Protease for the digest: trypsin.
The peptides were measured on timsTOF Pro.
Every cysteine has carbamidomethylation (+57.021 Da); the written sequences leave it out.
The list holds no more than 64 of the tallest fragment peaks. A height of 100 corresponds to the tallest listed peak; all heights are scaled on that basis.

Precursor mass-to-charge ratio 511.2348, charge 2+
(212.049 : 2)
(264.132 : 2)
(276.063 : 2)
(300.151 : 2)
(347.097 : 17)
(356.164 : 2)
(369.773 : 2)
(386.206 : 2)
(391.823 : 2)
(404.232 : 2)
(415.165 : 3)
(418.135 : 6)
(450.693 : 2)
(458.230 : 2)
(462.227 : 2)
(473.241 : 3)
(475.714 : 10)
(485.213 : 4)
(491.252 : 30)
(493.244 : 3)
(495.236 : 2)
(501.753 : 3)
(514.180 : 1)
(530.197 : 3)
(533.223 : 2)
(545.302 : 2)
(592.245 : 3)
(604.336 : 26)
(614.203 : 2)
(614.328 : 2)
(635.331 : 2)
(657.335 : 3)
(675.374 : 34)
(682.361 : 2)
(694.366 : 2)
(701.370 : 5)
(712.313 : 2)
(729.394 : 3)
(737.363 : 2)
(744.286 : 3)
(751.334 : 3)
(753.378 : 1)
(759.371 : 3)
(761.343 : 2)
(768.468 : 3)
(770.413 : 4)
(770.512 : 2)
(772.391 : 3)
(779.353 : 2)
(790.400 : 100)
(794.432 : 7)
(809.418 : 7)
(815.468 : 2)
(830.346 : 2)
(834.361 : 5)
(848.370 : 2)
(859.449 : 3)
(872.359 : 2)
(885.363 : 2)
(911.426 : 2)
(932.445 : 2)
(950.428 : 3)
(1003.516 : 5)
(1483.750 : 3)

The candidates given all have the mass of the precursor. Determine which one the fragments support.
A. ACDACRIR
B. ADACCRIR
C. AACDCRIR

Option A.

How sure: 0.85
Marked peaks: 790.40 = y6 | 675.37 = y5 | 604.34 = y4 | 347.10 = b3 | 475.71 = y7^2 | 418.14 = b4 | 772.39 = y6-H2O | 950.43 = y7 | 276.06 = internal CD